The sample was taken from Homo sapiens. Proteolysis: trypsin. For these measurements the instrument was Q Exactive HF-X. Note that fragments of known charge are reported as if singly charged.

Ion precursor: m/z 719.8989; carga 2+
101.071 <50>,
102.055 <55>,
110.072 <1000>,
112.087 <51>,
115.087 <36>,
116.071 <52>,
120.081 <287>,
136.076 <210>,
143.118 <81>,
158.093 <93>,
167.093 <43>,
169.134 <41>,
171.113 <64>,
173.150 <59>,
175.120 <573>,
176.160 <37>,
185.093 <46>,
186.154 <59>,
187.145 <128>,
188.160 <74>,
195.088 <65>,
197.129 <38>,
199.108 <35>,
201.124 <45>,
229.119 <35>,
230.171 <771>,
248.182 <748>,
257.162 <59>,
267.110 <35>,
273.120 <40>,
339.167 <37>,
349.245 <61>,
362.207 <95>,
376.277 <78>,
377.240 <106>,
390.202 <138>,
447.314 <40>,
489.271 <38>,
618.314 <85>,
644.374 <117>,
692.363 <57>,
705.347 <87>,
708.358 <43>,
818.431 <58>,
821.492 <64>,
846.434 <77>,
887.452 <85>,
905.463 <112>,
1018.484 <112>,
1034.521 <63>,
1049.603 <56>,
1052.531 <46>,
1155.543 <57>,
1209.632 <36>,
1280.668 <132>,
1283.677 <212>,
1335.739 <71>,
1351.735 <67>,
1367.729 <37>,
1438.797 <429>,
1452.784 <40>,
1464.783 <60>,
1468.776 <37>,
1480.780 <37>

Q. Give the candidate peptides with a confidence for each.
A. (tmt)-C(cam)VESLSFIVR [99%]

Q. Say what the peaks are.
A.
intact tag 230.171
y1 175.120
parent 1438.797
imm. F 120.081
b1 390.202
b6 905.463
a1 362.207
y1-NH3 158.093
b4 705.347
b3 618.314
b6-H2O 887.452
y7 821.492
b7-H2O 1034.521
y2-NH3 257.162
b5 818.431
y9 1049.603
imm. E 102.055
imm. R-NH3 112.087
b7 1052.531
b2 489.271

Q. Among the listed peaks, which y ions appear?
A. y1, y7 and y9.

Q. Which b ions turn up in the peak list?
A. b1, b2, b3, b4, b5, b6 and b7.